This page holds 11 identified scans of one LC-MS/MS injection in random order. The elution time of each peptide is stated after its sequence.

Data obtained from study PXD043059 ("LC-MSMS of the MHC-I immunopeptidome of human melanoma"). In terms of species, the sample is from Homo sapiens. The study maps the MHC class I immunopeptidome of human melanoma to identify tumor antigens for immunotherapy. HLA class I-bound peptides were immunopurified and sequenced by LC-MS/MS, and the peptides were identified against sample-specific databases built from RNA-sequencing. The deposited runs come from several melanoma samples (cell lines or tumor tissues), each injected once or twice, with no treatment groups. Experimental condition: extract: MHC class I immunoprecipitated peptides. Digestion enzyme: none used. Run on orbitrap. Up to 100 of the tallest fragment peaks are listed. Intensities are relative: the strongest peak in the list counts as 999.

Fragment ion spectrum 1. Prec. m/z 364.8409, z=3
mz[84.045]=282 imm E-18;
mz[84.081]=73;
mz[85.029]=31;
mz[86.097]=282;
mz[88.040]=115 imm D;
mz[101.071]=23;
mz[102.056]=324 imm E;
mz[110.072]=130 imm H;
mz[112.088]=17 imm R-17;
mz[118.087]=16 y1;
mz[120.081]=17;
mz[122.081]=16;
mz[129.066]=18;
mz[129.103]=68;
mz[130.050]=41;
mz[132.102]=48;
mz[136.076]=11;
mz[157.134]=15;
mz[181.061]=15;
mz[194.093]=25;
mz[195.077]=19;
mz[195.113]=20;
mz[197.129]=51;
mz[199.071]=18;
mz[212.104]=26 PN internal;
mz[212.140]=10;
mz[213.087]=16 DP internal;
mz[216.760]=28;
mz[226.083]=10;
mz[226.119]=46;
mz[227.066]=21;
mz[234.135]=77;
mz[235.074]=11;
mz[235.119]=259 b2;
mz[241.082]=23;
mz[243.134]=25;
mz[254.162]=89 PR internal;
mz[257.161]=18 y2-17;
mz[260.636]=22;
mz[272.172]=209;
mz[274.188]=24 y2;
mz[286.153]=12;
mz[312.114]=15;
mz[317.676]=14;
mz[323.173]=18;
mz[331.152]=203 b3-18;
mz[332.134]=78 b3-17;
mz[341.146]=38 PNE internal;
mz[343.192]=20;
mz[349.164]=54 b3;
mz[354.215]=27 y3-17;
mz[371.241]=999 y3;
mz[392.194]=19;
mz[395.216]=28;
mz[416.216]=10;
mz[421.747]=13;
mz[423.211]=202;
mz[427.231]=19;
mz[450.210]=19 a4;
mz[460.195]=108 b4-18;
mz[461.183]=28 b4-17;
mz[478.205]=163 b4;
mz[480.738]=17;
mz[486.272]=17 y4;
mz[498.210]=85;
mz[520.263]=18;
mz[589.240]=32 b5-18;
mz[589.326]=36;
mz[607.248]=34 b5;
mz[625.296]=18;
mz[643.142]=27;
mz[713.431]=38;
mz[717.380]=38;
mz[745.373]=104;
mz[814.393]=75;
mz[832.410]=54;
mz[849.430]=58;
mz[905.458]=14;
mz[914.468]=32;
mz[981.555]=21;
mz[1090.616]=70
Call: HPNEEDPRV (99%)
RT: 23.5 min

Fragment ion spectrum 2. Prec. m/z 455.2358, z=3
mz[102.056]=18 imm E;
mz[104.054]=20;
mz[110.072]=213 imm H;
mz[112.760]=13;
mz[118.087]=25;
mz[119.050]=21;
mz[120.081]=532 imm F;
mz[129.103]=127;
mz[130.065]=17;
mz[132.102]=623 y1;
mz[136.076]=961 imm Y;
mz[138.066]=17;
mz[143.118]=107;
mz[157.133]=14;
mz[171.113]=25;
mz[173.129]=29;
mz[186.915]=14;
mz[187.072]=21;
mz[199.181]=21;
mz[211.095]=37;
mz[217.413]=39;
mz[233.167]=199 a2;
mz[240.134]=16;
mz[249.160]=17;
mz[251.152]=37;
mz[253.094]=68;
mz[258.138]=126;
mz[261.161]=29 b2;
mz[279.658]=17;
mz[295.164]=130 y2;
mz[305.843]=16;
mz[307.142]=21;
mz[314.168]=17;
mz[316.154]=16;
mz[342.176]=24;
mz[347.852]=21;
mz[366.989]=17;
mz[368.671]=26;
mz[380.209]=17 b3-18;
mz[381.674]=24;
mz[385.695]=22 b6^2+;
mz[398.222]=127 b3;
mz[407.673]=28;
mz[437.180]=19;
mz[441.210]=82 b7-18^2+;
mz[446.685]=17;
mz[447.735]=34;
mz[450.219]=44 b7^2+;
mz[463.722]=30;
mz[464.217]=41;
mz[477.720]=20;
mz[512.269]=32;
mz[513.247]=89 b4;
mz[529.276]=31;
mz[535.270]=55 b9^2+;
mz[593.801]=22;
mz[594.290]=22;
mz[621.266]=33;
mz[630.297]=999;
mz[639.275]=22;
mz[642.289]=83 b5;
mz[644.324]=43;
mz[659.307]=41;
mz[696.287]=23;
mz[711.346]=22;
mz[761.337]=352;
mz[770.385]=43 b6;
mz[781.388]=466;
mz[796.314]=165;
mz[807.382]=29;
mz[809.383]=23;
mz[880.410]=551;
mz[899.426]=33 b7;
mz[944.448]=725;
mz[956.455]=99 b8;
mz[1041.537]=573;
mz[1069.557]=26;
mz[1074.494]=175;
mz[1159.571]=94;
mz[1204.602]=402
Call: FLHDEKEGIYI (99%)
RT: 63.4 min

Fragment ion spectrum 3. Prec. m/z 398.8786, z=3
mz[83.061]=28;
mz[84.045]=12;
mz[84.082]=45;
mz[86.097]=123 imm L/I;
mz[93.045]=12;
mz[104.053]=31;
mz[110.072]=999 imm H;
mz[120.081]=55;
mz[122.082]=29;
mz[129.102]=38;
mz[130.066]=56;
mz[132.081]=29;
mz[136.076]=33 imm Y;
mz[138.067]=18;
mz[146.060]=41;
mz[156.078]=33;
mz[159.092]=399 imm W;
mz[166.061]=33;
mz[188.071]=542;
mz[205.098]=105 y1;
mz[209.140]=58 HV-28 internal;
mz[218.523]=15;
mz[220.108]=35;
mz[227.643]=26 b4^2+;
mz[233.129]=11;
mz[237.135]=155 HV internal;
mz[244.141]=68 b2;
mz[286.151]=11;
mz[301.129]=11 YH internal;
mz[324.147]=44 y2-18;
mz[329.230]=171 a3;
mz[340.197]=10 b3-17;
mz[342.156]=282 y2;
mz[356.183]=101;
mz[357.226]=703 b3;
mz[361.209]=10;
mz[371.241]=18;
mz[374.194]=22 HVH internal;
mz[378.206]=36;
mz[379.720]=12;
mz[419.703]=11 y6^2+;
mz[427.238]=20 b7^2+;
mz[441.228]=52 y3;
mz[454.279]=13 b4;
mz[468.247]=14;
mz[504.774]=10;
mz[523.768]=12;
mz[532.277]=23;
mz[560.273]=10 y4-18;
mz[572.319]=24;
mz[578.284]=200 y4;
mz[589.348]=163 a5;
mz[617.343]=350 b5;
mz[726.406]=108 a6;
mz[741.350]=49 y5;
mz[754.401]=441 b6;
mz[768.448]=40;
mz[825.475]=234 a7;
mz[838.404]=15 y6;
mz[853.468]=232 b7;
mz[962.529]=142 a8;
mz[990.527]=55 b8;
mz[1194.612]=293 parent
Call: RSLPYHVHW (99%)
RT: 50.2 min

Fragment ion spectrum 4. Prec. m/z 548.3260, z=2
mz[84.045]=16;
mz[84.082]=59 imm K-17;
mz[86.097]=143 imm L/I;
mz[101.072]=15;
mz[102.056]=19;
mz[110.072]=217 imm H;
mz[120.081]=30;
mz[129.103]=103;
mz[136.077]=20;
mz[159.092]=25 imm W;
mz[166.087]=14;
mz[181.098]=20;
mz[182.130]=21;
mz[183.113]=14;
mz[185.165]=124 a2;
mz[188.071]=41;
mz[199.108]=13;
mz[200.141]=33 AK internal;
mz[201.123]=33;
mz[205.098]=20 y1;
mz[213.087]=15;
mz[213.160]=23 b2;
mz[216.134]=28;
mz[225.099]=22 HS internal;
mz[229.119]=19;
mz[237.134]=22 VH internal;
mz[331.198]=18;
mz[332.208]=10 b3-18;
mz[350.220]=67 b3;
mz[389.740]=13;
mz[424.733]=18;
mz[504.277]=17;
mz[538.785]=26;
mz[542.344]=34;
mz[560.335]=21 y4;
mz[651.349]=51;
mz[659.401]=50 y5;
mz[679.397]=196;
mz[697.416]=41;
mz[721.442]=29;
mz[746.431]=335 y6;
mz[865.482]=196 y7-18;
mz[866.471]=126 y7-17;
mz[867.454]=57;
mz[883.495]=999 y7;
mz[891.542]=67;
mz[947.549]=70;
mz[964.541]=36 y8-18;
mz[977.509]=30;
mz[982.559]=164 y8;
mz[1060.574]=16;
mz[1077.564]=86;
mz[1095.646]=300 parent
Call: IVHSVRAKW (99%)
RT: 32.9 min

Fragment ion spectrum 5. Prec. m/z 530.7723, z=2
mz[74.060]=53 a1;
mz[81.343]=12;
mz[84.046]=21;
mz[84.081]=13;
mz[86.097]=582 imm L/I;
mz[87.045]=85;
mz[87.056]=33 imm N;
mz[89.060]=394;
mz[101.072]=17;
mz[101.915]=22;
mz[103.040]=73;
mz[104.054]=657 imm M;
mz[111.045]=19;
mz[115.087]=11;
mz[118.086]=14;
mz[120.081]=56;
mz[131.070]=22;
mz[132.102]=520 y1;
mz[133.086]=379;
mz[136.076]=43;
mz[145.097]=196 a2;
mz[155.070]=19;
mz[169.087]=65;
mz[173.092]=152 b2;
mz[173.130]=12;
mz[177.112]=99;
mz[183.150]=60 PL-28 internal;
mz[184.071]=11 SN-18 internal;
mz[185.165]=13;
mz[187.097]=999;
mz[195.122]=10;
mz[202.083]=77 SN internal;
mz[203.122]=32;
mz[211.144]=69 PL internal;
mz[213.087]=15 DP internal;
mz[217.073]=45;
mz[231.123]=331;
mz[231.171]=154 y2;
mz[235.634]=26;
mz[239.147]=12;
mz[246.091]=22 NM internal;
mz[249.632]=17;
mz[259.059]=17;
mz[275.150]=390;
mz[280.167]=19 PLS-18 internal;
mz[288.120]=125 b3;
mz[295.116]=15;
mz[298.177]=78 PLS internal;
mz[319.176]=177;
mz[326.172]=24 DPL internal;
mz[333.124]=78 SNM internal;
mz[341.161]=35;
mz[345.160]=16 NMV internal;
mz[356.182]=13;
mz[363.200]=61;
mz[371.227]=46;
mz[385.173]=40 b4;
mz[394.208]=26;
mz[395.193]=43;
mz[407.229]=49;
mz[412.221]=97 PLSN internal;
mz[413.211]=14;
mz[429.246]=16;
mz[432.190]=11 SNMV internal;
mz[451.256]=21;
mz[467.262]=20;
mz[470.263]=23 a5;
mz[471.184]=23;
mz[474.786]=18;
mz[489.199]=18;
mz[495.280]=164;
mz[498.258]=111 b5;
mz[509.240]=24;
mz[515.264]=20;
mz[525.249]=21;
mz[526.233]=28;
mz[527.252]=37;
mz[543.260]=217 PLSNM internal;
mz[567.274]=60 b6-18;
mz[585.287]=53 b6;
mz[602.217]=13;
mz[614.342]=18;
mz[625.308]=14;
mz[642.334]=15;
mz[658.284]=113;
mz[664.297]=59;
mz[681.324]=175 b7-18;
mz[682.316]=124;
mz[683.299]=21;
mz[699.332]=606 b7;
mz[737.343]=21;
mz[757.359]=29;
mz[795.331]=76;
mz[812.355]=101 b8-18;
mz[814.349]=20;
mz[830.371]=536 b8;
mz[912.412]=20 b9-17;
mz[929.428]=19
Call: TADPLSNMVL (99%)
RT: 90.3 min

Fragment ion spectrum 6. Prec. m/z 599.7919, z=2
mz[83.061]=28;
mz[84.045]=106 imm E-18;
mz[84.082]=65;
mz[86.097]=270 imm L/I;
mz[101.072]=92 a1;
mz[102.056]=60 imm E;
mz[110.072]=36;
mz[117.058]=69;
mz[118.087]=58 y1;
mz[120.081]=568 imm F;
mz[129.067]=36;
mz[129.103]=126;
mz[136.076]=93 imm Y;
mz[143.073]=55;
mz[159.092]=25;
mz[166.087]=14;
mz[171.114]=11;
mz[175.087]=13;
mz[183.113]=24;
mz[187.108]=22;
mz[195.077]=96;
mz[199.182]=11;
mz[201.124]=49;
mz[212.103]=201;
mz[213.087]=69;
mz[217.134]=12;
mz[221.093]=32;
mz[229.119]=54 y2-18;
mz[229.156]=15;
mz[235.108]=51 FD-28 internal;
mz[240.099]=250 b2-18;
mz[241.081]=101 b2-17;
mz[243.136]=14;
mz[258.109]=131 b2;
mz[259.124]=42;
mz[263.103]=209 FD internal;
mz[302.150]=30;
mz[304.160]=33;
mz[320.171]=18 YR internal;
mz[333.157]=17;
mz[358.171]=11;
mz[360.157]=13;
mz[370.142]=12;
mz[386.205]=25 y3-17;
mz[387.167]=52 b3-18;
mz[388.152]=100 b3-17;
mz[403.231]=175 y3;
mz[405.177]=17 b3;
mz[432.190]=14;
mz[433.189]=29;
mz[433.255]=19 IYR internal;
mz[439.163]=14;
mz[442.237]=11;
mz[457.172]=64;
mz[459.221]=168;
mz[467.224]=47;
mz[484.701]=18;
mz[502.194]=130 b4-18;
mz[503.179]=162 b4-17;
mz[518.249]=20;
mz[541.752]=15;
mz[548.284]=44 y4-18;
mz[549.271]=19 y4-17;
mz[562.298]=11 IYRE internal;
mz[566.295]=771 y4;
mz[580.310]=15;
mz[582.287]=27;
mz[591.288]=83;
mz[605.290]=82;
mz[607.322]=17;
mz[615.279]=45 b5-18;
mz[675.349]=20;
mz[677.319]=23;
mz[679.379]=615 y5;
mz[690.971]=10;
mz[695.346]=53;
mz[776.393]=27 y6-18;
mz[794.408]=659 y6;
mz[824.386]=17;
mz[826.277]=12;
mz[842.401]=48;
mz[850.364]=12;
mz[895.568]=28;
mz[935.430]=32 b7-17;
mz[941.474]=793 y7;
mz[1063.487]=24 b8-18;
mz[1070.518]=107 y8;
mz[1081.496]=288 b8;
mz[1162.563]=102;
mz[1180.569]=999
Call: QEFDIYREV (99%)
RT: 69.1 min

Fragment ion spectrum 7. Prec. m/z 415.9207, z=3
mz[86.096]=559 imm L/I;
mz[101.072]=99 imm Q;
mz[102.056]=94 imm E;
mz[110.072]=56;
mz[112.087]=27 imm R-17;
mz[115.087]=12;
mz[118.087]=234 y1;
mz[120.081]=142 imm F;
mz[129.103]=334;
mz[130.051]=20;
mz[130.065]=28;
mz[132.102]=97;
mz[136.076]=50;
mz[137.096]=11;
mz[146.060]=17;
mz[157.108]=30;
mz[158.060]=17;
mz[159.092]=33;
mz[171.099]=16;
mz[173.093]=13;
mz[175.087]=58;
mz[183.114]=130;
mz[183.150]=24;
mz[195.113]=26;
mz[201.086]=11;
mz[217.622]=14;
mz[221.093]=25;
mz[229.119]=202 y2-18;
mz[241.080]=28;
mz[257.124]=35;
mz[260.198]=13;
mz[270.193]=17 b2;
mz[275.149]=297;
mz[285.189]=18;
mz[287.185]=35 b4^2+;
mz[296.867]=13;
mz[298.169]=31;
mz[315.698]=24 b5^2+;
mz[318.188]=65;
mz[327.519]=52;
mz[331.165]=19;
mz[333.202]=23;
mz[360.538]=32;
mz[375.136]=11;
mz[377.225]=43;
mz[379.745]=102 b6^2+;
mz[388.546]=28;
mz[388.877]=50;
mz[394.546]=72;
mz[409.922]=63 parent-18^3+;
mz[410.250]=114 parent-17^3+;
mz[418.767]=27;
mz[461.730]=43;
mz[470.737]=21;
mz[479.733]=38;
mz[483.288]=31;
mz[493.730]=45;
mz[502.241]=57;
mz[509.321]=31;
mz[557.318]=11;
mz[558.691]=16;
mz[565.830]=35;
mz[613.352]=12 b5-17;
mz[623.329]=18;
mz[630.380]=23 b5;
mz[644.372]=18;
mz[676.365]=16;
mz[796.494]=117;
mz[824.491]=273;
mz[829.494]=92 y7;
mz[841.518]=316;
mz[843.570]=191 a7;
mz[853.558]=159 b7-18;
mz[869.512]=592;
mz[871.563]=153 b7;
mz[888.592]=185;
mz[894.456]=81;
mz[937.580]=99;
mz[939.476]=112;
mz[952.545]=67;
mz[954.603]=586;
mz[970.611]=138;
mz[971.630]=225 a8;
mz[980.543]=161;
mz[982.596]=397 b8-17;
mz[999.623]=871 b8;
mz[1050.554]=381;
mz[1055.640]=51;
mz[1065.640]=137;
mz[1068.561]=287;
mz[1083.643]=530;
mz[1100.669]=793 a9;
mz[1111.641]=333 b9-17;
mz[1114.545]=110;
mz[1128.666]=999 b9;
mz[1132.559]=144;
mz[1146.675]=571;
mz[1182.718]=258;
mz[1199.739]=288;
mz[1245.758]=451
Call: RLFRGKLQEV (99%)
RT: 40.0 min

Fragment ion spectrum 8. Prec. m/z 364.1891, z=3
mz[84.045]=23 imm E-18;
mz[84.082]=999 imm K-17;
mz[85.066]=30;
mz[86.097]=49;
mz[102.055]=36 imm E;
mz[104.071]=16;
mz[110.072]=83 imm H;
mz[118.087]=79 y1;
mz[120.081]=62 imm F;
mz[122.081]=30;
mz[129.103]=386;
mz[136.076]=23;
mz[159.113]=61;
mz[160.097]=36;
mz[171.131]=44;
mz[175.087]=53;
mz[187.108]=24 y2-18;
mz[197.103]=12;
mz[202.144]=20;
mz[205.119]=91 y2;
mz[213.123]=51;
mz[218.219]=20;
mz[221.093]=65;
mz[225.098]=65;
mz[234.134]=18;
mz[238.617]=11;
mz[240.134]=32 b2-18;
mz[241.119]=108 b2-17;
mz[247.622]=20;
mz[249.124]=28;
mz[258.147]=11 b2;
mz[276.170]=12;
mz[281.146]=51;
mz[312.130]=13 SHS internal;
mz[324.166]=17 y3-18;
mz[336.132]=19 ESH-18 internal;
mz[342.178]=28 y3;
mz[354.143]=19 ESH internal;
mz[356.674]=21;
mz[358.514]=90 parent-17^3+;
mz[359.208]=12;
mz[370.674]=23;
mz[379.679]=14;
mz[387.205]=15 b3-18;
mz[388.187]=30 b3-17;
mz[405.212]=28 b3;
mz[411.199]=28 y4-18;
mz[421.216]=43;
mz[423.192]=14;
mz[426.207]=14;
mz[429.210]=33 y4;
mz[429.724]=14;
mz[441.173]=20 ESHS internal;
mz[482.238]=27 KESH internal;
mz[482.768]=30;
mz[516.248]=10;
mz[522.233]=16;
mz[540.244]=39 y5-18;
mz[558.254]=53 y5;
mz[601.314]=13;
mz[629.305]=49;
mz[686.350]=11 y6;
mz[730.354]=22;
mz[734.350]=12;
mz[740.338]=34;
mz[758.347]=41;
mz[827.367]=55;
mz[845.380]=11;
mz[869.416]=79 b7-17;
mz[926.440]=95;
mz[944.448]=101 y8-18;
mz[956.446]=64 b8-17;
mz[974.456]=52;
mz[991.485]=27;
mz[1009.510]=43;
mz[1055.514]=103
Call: KEFKESHSV (99%)
RT: 17.0 min

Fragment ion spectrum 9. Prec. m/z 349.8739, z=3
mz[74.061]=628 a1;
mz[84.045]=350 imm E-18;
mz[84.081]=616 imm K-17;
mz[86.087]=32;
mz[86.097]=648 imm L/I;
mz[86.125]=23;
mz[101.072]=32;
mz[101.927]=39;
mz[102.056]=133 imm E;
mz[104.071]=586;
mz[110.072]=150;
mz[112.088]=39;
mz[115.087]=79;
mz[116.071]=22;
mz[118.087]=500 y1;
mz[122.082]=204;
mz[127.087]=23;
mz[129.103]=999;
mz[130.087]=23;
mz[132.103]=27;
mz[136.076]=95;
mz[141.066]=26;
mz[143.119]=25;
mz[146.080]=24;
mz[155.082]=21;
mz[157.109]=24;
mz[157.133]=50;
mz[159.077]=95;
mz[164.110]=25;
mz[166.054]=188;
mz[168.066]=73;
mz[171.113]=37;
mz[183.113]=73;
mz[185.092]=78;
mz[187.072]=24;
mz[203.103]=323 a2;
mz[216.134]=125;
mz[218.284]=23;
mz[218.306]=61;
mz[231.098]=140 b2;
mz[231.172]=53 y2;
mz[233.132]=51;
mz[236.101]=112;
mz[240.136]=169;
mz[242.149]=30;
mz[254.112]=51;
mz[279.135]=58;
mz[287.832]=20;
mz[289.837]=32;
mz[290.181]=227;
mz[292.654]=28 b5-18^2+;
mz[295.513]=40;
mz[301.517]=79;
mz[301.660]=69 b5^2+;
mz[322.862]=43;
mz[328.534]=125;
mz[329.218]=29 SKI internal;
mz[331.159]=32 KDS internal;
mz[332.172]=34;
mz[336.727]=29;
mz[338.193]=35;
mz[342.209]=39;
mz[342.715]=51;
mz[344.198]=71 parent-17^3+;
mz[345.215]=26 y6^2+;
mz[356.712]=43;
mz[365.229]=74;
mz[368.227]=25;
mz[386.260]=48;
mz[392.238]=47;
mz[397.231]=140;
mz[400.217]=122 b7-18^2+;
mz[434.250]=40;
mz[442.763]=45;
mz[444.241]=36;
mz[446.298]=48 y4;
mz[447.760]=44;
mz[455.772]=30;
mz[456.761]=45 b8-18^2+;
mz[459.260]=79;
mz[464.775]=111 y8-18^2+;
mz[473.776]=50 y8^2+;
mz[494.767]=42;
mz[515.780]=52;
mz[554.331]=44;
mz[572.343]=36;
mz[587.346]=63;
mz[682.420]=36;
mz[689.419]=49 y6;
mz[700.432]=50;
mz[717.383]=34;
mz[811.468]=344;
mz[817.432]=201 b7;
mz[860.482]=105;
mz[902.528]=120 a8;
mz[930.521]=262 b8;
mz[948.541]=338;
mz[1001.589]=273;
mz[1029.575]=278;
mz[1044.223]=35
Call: TEKKDSKIV (99%)
RT: 15.7 min

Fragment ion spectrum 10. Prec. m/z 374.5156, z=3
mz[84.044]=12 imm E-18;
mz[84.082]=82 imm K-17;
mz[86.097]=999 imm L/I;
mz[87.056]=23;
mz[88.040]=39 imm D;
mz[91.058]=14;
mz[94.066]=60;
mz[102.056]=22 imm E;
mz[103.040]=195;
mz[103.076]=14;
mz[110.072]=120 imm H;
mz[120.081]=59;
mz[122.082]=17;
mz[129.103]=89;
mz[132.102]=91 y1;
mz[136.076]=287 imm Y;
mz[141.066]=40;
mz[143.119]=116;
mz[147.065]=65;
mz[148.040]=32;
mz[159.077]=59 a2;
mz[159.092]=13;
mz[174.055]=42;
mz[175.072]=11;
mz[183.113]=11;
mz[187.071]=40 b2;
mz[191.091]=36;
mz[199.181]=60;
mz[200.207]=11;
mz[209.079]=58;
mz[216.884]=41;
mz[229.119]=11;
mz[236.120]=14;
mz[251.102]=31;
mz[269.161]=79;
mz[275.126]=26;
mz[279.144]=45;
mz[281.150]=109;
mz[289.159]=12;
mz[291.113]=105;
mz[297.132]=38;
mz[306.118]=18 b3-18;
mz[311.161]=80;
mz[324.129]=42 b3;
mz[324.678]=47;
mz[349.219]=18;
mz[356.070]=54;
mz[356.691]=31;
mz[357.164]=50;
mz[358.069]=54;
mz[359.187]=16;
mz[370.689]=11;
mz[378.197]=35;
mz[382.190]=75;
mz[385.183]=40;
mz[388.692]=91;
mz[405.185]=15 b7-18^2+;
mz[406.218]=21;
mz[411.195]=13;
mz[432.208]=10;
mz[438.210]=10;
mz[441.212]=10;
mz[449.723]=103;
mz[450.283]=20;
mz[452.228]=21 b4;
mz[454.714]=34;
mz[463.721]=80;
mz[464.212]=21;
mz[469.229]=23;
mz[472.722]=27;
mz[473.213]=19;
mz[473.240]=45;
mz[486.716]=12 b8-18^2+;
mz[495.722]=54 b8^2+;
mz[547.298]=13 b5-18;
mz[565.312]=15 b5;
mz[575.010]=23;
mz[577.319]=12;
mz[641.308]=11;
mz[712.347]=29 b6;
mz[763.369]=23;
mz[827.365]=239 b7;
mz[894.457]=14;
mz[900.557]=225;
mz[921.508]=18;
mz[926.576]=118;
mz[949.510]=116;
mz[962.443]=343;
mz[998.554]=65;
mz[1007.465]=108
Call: GEHKIM(ox)DYI (99%)
RT: 46.5 min

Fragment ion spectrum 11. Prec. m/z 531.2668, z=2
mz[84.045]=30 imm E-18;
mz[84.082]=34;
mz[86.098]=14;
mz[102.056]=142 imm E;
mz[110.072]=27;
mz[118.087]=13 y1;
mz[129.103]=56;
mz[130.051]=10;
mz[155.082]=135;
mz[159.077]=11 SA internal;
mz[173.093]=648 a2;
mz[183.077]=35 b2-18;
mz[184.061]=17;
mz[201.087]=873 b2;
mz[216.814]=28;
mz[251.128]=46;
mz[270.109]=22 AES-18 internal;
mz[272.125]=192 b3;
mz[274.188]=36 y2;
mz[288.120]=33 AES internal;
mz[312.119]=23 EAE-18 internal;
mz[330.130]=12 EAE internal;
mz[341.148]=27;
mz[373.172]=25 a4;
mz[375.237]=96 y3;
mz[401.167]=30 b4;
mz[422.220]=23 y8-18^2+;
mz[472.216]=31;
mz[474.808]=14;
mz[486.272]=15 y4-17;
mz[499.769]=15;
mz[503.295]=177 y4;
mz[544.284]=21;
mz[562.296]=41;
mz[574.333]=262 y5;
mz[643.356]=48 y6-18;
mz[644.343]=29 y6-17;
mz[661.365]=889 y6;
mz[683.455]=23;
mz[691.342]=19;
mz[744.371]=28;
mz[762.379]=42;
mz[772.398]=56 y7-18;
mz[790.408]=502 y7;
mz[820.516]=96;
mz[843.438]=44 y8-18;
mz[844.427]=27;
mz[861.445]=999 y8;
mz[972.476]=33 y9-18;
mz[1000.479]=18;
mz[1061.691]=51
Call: AEAESAQTRV (99%)
RT: 24.5 min